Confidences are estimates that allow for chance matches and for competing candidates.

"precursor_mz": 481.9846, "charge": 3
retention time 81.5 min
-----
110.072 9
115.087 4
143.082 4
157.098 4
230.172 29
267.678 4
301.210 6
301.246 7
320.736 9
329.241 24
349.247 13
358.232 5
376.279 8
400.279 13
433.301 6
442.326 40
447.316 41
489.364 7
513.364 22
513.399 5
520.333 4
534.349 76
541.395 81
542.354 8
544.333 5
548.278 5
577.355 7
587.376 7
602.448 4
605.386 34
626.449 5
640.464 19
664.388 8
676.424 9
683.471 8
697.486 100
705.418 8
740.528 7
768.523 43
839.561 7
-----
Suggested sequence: [TMT6plex]-VIVVGAAASK[TMT6plex]A
Est. probability: 0.99
Close rivals: n/a
Elemental formula: C60[13C]8H120N14[15N]2O17
Bond coverage: 9 of 10
From protein: Putative cell wall binding repeat 2-containing protein (Dhaf_4483, B8FWI6)
Taxon: Desulfitobacterium hafniense
Peptide ends: one end was not made by the enzyme
Order not fixed by the main ion series: K10-A11
Matched peaks:
-----
110.072 9 [?]
115.087 4 [int AA-CO]
143.082 4 [int AA]
157.098 4 [int VG]
230.172 29 [intact tag]
267.678 4 [y3^2]
301.210 6 [?]
301.246 7 [a1]
320.736 9 [?]
329.241 24 [b1]
349.247 13 [?]
358.232 5 [?]
376.279 8 [?]
400.279 13 [?]
433.301 6 [?]
442.326 40 [b2]
447.316 41 [y2]
489.364 7 [?]
513.364 22 [?]
513.399 5 [a3]
520.333 4 [?]
534.349 76 [y3]
541.395 81 [b3]
542.354 8 [?]
544.333 5 [?]
548.278 5 [?]
577.355 7 [?]
587.376 7 [y4-H2O]
602.448 4 [?]
605.386 34 [y4]
626.449 5 [?]
640.464 19 [b4]
664.388 8 [?]
676.424 9 [y5]
683.471 8 [?]
697.486 100 [b5]
705.418 8 [?]
740.528 7 [a6]
768.523 43 [b6]
839.561 7 [b7]
-----

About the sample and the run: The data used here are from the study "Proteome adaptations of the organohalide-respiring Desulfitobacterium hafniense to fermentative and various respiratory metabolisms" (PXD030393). Derived from Desulfitobacterium hafniense DCB-2. Sample conditions: strain: DCB-2; material: cells; extract: OFF-Gel peptide fraction; fraction: 12. Proteins were proteolysed with trypsin. Spectra were recorded on Orbitrap Fusion Lumos using HCD fragmentation.